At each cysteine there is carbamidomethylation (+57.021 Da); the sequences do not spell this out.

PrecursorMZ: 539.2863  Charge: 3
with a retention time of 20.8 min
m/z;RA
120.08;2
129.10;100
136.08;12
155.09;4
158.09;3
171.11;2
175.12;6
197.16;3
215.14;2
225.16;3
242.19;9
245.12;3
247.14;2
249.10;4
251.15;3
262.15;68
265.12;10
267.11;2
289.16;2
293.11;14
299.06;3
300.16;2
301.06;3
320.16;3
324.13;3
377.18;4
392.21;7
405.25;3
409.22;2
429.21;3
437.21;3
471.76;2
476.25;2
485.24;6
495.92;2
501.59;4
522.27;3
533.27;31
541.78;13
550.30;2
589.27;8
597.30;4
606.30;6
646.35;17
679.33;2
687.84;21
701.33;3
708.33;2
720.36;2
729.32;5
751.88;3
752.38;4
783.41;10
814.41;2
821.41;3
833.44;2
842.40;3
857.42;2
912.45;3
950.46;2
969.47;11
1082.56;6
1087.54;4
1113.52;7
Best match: LKYELGEHLGVDSR
Chance of being right: 0.99
PTMs: none
Precursor mass error: +0.3 ppm
Matched intensity: 63%
Bond coverage: 13 of 13
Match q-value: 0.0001
Order not shown by the fragments: none
Identified fragments: y2 at 262.15, y5 at 533.27, y12++ at 687.84, y6 at 646.35, int. YE at 293.11, y10++ at 541.78, imm(Y) at 136.08, y9 at 969.47, y7 at 783.41, int. YE-CO at 265.12, b2 at 242.19, y7++ at 392.21, y10 at 1082.56, y11++ at 606.30, y9++ at 485.24, y1 at 175.12, y3 at 377.18, y13+++ at 501.59, y11-H2O++ at 597.30, y13++ isotope at 752.38, int. EH-H2O at 249.10, b3 at 405.25, int. LGEH at 437.21, int. GEH at 324.13, int. HL at 251.15, b2-NH3 at 225.16, y13++ at 751.88, y2-NH3 at 245.12, y1-NH3 at 158.09, y8 at 912.45, y4 at 476.25, int. LG at 171.11, b7 at 833.44, int. ELG at 300.16, int. EH at 267.11

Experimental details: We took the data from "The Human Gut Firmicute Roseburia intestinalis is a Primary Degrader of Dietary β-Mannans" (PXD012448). The biological material was derived from Roseburia intestinalis L1-82. Conditions of this sample: strain: L1-82; genome: PRJNA30005; medium: YCFA with 0.5% glucose; time: mid-exponential phase. Proteolytic enzyme: trypsin. The instrument was Q Exactive, and the fragmentation method was HCD.